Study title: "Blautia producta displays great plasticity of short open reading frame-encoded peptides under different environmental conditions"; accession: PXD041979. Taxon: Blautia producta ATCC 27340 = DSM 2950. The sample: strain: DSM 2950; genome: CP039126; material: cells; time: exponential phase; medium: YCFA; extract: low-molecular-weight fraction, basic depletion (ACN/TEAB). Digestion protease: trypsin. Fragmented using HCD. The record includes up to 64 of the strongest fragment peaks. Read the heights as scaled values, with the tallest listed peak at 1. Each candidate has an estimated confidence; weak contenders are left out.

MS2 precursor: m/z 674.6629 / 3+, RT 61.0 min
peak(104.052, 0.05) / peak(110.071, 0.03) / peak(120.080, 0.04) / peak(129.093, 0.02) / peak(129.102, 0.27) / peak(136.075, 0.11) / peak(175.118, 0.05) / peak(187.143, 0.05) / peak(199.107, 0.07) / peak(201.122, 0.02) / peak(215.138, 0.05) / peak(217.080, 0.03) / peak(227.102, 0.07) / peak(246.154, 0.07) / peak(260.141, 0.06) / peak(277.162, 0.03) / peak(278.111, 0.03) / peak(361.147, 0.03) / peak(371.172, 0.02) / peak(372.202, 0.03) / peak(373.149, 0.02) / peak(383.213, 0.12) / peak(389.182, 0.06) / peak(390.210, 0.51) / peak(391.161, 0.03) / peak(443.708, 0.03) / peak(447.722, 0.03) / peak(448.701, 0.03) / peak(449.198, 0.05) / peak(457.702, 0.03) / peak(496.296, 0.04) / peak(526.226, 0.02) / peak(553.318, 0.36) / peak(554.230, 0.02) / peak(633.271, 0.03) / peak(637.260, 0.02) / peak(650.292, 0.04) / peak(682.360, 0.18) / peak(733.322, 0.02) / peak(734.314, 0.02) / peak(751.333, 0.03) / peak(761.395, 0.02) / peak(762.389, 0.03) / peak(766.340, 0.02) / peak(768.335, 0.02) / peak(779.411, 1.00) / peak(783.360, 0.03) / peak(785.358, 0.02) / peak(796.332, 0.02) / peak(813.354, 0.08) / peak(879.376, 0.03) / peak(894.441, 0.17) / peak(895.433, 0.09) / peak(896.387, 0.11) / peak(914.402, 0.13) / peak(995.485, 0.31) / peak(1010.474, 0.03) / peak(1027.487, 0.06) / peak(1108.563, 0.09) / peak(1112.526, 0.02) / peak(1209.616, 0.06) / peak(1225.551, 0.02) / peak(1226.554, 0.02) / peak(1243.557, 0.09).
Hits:
1) MKEFNYTITDPEGIHAR | 98%
Modified residues: none
Formula: C89H136N24O28S
Explained intensity: 85%
Bonds covered: 14 of 16
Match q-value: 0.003
Protein: HPr family phosphocarrier protein (GXM18_13170, A0ABX6J8F5)
Location: 1-17
Protein's organism: Blautia producta
Observed mass: 2020.967 Da
Stretches of unproven order: M1-K2, F4-N5
Marked peaks:
M immonium: 104.052
H immonium: 110.071
F immonium: 120.080
Y immonium: 136.075
y1: 175.118
int(TI-CO): 187.143
int(PE-CO): 199.107
int(TI): 215.138
int(TD): 217.080
int(PE): 227.102
y2: 246.154
b2: 260.141
y5^2+: 277.162
int(NY): 278.111
b3-H2O: 371.172
int(EFN-H2O): 373.149
y3: 383.213
b3: 389.182
y7^2+: 390.210
int(EFN): 391.161
y8^2+: 447.722
b7-H2O^2+: 448.701
b7^2+: 457.702
y4: 496.296
int(FNYT): 526.226
y5: 553.318
b5-NH3: 633.271
b5: 650.292
y6: 682.360
y7-H2O: 761.395
y7-NH3: 762.389
y7: 779.411
a6: 785.358
b6-NH3: 796.332
b6: 813.354
y8: 894.441
b7-H2O: 896.387
b7: 914.402
y9: 995.485
b8: 1027.487
y10: 1108.563
y11: 1209.616
b10-H2O: 1225.551
b10-H2O isotope: 1226.554
b10: 1243.557